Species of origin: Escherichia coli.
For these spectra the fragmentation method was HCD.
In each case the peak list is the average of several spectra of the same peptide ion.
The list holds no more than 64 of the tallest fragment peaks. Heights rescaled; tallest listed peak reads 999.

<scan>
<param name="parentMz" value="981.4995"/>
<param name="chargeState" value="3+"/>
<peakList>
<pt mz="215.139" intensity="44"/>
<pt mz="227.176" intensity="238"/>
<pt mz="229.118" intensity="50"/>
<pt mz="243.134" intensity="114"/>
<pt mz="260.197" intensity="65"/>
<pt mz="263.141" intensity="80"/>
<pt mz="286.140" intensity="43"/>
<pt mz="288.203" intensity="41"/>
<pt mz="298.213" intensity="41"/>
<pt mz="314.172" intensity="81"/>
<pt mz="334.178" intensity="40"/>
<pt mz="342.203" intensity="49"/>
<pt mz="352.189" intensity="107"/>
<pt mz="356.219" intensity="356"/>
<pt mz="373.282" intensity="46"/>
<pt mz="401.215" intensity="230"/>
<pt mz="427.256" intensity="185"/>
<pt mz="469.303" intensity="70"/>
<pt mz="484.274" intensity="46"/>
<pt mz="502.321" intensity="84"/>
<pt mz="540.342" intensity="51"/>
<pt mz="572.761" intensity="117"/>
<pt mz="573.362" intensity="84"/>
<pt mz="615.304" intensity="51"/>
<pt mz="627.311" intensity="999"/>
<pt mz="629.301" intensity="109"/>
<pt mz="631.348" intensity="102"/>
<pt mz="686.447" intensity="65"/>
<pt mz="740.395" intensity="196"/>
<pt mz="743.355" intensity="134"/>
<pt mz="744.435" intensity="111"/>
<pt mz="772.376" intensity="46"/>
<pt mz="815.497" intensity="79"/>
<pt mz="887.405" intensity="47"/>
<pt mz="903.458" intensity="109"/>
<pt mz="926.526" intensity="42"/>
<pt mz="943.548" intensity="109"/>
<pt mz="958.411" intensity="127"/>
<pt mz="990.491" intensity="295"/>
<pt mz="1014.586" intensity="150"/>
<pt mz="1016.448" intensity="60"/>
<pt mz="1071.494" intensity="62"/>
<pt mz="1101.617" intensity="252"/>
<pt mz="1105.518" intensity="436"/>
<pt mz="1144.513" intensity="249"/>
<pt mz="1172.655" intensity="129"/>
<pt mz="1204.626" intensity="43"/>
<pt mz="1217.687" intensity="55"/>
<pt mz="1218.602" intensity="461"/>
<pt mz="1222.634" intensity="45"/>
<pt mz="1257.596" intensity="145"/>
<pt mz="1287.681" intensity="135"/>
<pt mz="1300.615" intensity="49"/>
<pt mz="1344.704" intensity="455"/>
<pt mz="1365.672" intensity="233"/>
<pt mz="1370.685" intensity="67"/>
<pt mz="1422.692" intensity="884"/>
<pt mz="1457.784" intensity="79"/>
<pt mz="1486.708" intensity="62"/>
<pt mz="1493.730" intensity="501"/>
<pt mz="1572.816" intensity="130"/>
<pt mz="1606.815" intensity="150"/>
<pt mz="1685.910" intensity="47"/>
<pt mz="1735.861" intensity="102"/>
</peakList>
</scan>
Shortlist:
1. [+58.0055]-SVNDVKADEQILDIGDASAQELAEILK - 0.99
PTMs: carboxymethylation on the N-terminus | Monoisotopic mass: 2941.4768 Da | Share of listed intensity explained: 36% | Backbone bonds with an ion: 17 of 26 | Species: Escherichia coli
Ion assignments:
y13	1344.704
int EIL	356.219
y10	1101.617
b10	1144.513
int LAEI	427.256
y9	1014.586
b11	1257.596
y12	1287.681
b13^2+	743.355
y15	1572.816
y11	1172.655
b10^2+	572.761
b11^2+	629.301
y8	943.548
y5	573.362
y4	502.321
int ELA	314.172
y14	1457.784
b12	1370.685
y6	686.447
y2	260.197
b9	1016.448
int ILD	342.203
b8	887.405
y16	1685.910
int EQIL	484.274
y3	373.282
int DIG	286.140
y8-NH3	926.526